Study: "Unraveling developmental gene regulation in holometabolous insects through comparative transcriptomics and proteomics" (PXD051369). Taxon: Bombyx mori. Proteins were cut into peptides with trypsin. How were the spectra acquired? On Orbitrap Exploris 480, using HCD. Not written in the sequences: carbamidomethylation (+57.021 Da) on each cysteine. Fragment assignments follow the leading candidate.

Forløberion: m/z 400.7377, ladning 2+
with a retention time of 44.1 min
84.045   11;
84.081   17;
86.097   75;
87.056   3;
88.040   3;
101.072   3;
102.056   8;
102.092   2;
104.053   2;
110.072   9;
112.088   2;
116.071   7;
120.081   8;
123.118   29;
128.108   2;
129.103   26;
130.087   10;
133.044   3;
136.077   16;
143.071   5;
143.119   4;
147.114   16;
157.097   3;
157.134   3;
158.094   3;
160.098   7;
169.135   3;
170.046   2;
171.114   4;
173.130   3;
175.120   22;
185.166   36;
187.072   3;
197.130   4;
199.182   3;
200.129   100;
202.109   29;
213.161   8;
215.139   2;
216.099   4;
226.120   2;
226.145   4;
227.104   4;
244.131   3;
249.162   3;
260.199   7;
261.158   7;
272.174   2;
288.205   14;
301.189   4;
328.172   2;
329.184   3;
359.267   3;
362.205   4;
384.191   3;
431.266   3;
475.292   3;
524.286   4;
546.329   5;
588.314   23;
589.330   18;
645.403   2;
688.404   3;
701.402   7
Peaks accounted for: 84.05 = Imm-Q-NH3, 86.10 = Imm-L/I, 88.04 = Imm-D, 101.07 = Imm-Q, 112.09 = Imm-R-NH3, 158.09 = y1-NH3, 175.12 = y1, 185.17 = a2, 213.16 = b2, 288.21 = y2, 588.31 = y5, 701.40 = y6
Best hit: VLGQDLR
Assignment confidence: 0.80
Other candidates: VLVQDAR 0.15
The evidence is split between these peptides.